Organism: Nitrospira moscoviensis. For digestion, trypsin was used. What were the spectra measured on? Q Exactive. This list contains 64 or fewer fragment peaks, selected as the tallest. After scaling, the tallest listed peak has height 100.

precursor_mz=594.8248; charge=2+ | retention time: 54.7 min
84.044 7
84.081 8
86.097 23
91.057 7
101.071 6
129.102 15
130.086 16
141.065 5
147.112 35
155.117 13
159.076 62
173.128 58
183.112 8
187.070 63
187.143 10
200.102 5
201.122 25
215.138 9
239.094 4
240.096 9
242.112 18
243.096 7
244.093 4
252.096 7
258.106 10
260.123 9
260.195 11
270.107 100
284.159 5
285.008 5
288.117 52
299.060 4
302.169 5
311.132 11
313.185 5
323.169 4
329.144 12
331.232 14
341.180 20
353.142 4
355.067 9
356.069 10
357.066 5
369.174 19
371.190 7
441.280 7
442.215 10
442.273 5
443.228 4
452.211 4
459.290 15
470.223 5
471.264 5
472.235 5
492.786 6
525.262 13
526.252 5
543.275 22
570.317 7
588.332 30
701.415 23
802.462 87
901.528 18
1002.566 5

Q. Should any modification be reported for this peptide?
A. No, nothing to report.

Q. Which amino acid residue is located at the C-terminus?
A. Lysine (K).

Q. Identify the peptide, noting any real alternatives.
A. DATVTIEQAIK (99%)

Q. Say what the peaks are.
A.
  147.11 y1
  260.20 y2
  331.23 y3
  459.29 y4
  588.33 y5
  701.42 y6
  802.46 y7
  901.53 y8
  187.07 b2
  288.12 b3
  129.10 y1-H2O
  130.09 y1-NH3
  441.28 y4-H2O
  570.32 y5-H2O
  492.79 y9-H2O^2+
  270.11 b3-H2O
  369.17 b4-H2O
  470.22 b5-H2O
  159.08 a2
  260.12 a3
  173.13 int(TV-CO)
  183.11 int(TV-H2O)
  187.14 int(TI-CO)
  200.10 int(QA)
  201.12 int(TV)
  215.14 int(TI)
  240.10 int(EQ-H2O)
  258.11 int(EQ)
  284.16 int(TVT-H2O)
  302.17 int(TVT)
  311.13 int(EQA-H2O)
  313.19 int(QAI)
  329.14 int(EQA)
  371.19 int(IEQ)
  472.24 int(TIEQ)
  84.04 imm(E-H2O)
  84.08 imm(K-NH3)
  86.10 imm(L/I)
  101.07 imm(Q)

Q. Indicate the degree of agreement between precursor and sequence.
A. Calc. m/z 594.8272, error -4.0 ppm.

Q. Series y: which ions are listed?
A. y1, y2, y3, y4, y5, y6, y7 and y8.

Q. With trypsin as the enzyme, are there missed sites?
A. None present.